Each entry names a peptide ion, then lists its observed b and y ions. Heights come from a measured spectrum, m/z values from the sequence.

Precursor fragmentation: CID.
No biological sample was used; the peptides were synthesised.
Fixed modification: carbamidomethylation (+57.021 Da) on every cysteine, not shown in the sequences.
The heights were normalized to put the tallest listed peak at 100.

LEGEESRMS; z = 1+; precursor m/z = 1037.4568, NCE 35
393.191  2 = y3;
480.223  24 = y4;
609.266  19 = y5;
645.273  1 = b6;
738.309  2 = y6;
795.330  100 = y7;
801.374  34 = b7;
924.373  2 = y8;
932.414  24 = b8

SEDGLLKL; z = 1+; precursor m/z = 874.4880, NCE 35
260.197  15 = y2;
332.109  17 = b3;
373.281  39 = y3;
389.130  8 = b4;
486.365  11 = y4;
502.214  62 = b5;
543.386  77 = y5;
615.298  88 = b6;
658.413  100 = y6;
743.393  18 = b7;
787.456  9 = y7

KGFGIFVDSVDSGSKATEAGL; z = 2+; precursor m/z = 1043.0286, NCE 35
333.192  2 = b3;
389.203  2 = y4;
390.214  2 = b4;
490.251  3 = y5;
503.298  24 = b5;
525.785  2 = b10²⁺;
561.288  3 = y6;
626.814  4 = b12²⁺;
650.366  18 = b6;
689.383  11 = y7;
698.841  2 = b14²⁺;
718.349  3 = y15²⁺;
749.434  37 = b7;
762.888  3 = b15²⁺;
776.415  15 = y8;
791.883  2 = y16²⁺;
798.407  19 = b16²⁺;
833.436  16 = y9;
848.931  14 = b17²⁺;
864.461  84 = b8;
876.936  5 = y18²⁺;
913.452  31 = b18²⁺;
920.468  86 = y10;
948.971  29 = b19²⁺;
950.470  8 = y19²⁺;
951.493  12 = b9;
977.481  28 = b20²⁺;
978.981  10 = y20²⁺;
1035.495  3 = y11;
1050.562  22 = b10;
1134.564  8 = y12;
1165.589  100 = b11;
1221.596  71 = y13;
1252.621  15 = b12;
1309.642  13 = b13;
1336.623  36 = y14;
1396.674  23 = b14;
1435.691  16 = y15;
1524.769  17 = b15;
1582.760  25 = y16;
1595.806  7 = b16;
1695.844  2 = y17;
1696.854  4 = b17;
1752.865  5 = y18;
1956.955  2 = y20

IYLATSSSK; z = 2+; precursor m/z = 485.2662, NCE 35
277.155  37 = b2;
321.177  1 = y3;
390.239  12 = b3;
408.209  3 = y4;
428.724  1 = y8²⁺;
461.276  4 = b4;
509.257  12 = y5;
562.324  2 = b5;
580.294  32 = y6;
693.378  100 = y7;
856.441  7 = y8

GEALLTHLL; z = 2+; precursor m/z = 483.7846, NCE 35
187.071  23 = b2;
245.186  16 = y2;
258.108  37 = b3;
298.692  2 = y5²⁺;
355.234  2 = y6²⁺;
361.695  3 = b7²⁺;
371.193  47 = b4;
382.245  30 = y3;
390.753  14 = y7²⁺;
418.237  17 = b8²⁺;
585.324  18 = b6;
596.377  100 = y5;
709.461  33 = y6;
722.383  27 = b7;
780.498  43 = y7;
835.467  39 = b8

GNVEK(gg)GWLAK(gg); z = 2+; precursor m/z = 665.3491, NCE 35
261.156  71 = y1;
271.140  14 = b3;
332.193  85 = y2;
400.183  14 = b4;
443.214  1 = b7²⁺;
445.277  60 = y3;
465.761  2 = y6²⁺;
499.756  4 = b8²⁺;
530.283  5 = y7²⁺;
535.275  13 = b9²⁺;
579.817  30 = y8²⁺;
631.356  27 = y4;
636.838  29 = y9²⁺;
642.321  57 = b5;
688.378  60 = y5;
699.342  16 = b6;
885.421  54 = b7;
930.516  48 = y6;
998.505  100 = b8;
1059.558  28 = y7;
1069.542  98 = b9;
1158.627  3 = y8

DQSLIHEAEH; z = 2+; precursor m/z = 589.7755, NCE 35
244.093  11 = b2;
331.125  7 = b3;
356.156  7 = y3;
444.209  4 = b4;
447.719  100 = b8²⁺;
468.233  26 = y8²⁺;
485.199  11 = y4;
532.262  19 = y9²⁺;
557.293  7 = b5;
622.258  44 = y5;
694.352  7 = b6;
735.342  37 = y6;
823.394  4 = b7;
848.426  11 = y7;
894.432  48 = b8;
935.458  26 = y8;
1023.474  26 = b9

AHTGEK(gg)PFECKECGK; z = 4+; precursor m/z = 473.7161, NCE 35
209.103  3 = b2;
304.130  1 = y7³⁺;
310.151  1 = b3;
369.680  14 = b6²⁺;
385.504  15 = y9³⁺;
391.170  7 = y6²⁺;
455.691  6 = y7²⁺;
466.216  6 = y10³⁺;
467.219  1 = b11³⁺;
496.215  4 = b5;
528.238  1 = y12³⁺;
529.226  4 = y8²⁺;
556.262  4 = b9²⁺;
561.920  5 = y13³⁺;
577.752  100 = y9²⁺;
738.353  2 = b6

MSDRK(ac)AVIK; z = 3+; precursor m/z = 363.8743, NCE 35
147.113  1 = y1;
219.080  1 = b2;
359.265  1 = y3;
378.758  2 = y6²⁺;
415.713  1 = b7²⁺;
436.272  11 = y7²⁺;
472.255  1 = b8²⁺;
479.788  100 = y8²⁺

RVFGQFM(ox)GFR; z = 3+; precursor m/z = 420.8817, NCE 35
128.592  3 = b2²⁺;
175.119  7 = y1;
230.637  1 = b4²⁺;
256.177  8 = b2;
263.626  21 = y4²⁺;
294.666  27 = b5²⁺;
322.187  5 = y2;
337.160  72 = y5²⁺;
368.200  21 = b6²⁺;
379.209  100 = y3;
401.189  19 = y6²⁺;
403.245  42 = b3;
429.700  3 = y7²⁺;
441.718  45 = b7²⁺;
460.267  16 = b4;
470.229  7 = b8²⁺;
503.234  6 = y8²⁺;
526.244  62 = y4;
543.763  8 = b9²⁺;
552.768  2 = y9²⁺;
588.325  77 = b5;
673.313  42 = y5;
735.394  13 = b6